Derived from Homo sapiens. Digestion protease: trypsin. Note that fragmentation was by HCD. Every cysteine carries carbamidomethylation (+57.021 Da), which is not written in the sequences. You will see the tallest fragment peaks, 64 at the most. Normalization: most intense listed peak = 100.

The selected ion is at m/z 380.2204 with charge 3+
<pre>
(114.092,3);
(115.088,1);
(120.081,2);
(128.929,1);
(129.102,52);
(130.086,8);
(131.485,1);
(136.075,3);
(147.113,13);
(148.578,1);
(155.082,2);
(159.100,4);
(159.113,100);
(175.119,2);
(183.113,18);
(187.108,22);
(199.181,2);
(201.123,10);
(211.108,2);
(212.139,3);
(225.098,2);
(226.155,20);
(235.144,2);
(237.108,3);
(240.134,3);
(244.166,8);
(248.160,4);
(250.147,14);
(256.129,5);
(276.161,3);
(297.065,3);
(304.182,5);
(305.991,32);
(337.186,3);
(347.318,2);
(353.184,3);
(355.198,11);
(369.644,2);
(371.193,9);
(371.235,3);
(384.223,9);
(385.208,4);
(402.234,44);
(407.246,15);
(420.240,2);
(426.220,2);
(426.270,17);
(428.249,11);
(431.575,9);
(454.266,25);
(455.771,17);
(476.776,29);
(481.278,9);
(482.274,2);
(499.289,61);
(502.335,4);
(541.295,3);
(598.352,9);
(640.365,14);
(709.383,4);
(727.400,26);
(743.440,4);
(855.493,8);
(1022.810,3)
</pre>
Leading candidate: SVPKEVPPGTK [very strong, 99%]
Formula: C51H87N13O16
Monoisotopic mass: 1137.6394 Da
Matched intensity: 71%
Cleavages seen: 8 of 10
Source protein: ADP-ribosylation factor-binding protein GGA2 (GGA2, Q9UJY4)
Location: 438-448
Protein's organism: Homo sapiens
Observed mass: 1137.639 Da
Stretches of unproven order: S1-V2, P8-G9
Peak annotations:
<pre>
(114.092,3) [none];
(115.088,1) [none];
(120.081,2) [none];
(128.929,1) [none];
(129.102,52) [y1-H2O];
(130.086,8) [y1-NH3];
(131.485,1) [none];
(136.075,3) [none];
(147.113,13) [y1];
(148.578,1) [none];
(155.082,2) [int(PG)];
(159.100,4) [none];
(159.113,100) [a2];
(175.119,2) [none];
(183.113,18) [none];
(187.108,22) [b2];
(199.181,2) [none];
(201.123,10) [none];
(211.108,2) [none];
(212.139,3) [none];
(225.098,2) [none];
(226.155,20) [int(PK)];
(235.144,2) [none];
(237.108,3) [none];
(240.134,3) [none];
(244.166,8) [none];
(248.160,4) [y2];
(250.147,14) [y5^2];
(256.129,5) [int(PGT)];
(276.161,3) [none];
(297.065,3) [none];
(304.182,5) [none];
(305.991,32) [none];
(337.186,3) [none];
(347.318,2) [none];
(353.184,3) [int(PPGT)];
(355.198,11) [y7-H2O^2];
(369.644,2) [none];
(371.193,9) [none];
(371.235,3) [none];
(384.223,9) [y4-H2O];
(385.208,4) [y4-NH3];
(402.234,44) [y4];
(407.246,15) [none];
(420.240,2) [none];
(426.220,2) [none];
(426.270,17) [none];
(428.249,11) [y8^2];
(431.575,9) [none];
(454.266,25) [int(VPKE)];
(455.771,17) [none];
(476.776,29) [y9^2];
(481.278,9) [y5-H2O];
(482.274,2) [none];
(499.289,61) [y5];
(502.335,4) [none];
(541.295,3) [b5];
(598.352,9) [y6];
(640.365,14) [b6];
(709.383,4) [y7-H2O];
(727.400,26) [y7];
(743.440,4) [none];
(855.493,8) [y8];
(1022.810,3) [none]
</pre>